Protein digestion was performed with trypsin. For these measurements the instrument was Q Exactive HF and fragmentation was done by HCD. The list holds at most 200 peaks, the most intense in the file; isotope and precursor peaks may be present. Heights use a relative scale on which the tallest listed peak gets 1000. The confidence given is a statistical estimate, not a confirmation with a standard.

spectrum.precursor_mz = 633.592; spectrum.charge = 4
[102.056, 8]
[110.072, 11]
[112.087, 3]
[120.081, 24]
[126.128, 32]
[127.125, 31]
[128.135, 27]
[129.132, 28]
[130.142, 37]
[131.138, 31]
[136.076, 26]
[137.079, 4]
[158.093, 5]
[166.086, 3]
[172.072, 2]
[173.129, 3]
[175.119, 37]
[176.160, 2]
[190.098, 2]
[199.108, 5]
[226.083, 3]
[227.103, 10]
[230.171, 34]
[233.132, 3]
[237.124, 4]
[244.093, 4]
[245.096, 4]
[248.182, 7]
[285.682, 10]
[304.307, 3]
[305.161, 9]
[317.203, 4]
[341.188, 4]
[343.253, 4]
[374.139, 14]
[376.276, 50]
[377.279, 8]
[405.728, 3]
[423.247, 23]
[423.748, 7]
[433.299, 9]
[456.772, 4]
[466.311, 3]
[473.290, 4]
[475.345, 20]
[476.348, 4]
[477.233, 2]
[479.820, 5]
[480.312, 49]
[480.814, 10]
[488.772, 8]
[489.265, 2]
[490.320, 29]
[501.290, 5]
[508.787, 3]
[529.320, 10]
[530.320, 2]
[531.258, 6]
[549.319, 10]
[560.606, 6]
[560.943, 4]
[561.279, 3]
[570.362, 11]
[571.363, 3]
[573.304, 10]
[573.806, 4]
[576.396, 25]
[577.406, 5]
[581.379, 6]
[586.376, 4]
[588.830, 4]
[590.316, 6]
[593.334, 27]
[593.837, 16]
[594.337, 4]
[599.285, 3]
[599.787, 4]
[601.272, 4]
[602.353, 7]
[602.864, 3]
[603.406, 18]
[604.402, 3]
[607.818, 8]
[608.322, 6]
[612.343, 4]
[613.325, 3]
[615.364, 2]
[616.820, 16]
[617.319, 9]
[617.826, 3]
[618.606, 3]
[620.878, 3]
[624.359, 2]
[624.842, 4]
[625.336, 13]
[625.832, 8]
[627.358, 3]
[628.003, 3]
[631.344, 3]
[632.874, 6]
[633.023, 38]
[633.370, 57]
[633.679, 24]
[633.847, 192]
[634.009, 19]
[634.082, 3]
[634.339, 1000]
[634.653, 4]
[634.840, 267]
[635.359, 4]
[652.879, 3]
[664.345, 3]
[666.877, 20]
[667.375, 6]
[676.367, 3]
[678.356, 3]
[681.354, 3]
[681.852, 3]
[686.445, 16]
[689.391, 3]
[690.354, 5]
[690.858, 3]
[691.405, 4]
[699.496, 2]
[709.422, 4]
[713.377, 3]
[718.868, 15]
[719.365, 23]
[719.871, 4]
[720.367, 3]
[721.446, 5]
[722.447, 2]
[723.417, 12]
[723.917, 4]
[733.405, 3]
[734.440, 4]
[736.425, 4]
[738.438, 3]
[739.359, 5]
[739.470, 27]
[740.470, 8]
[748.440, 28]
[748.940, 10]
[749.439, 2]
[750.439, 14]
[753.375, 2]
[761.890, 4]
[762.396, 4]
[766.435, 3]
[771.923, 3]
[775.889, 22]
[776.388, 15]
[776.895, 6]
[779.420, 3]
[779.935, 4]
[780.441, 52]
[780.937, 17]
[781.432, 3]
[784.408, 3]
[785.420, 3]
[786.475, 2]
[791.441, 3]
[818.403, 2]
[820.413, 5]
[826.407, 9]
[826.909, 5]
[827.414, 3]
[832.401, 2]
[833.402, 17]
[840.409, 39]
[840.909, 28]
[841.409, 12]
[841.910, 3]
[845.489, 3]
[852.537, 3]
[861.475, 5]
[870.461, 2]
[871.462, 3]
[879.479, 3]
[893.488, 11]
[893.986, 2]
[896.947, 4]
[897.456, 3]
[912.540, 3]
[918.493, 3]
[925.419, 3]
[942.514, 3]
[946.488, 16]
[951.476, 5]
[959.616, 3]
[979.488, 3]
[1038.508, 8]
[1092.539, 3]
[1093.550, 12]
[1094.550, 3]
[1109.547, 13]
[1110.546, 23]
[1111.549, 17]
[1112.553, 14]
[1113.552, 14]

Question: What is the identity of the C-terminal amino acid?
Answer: It is lysine (K).

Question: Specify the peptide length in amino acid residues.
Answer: Number of residues: 18.

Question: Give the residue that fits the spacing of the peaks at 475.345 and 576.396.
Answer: Measured gap 101.051 versus residue mass 101.048: a match to threonine (T).

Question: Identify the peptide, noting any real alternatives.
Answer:
* (tmt)-RLEASETESFGNEIYTVK(tmt) 0.99

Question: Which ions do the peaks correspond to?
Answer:
- 102.056: Imm-E
- 112.087: Imm-R-NH3
- 120.081: Imm-F
- 126.128: reporter
- 127.125: reporter
- 128.135: reporter
- 129.132: reporter
- 130.142: reporter
- 131.138: reporter
- 136.076: Imm-Y
- 137.079: Imm-Y isotope
- 230.171: cleaved tag
- 376.276: y1
- 377.279: y1 isotope
- 475.345: y2
- 476.348: y2 isotope
- 508.787: b7(2+)
- 573.304: b8(2+)
- 573.806: b8(2+) isotope
- 576.396: y3
- 607.818: b9-H2O(2+)
- 608.322: b9-H2O(2+) isotope
- 616.820: b9(2+)
- 617.319: b9(2+) isotope
- 617.826: b9(2+) 2nd isotope
- 681.354: b10-H2O(2+)
- 681.852: b10-H2O(2+) isotope
- 690.354: b10(2+)
- 690.858: b10(2+) isotope
- 718.868: b11(2+)
- 721.446: y4-H2O
- 722.447: y4-H2O isotope
- 775.889: b12(2+)
- 776.388: b12(2+) isotope
- 776.895: b12(2+) 2nd isotope
- 786.475: b5
- 840.409: b13(2+)
- 840.909: b13(2+) isotope
- 841.409: b13(2+) 2nd isotope
- 841.910: b13(2+) 3rd isotope
- 852.537: y5
- 896.947: b14(2+)
- 897.456: b14(2+) isotope
Probably co-isolated: (tmt)-SC(cam)IENIFR/2 at m/z 634.34, with y1 175.119, b2 477.233, y4 549.319, b3 590.316, y5 678.356, b4 719.365, y6 791.441, b5 833.402, b6 946.488, y7 951.476, b7 1093.550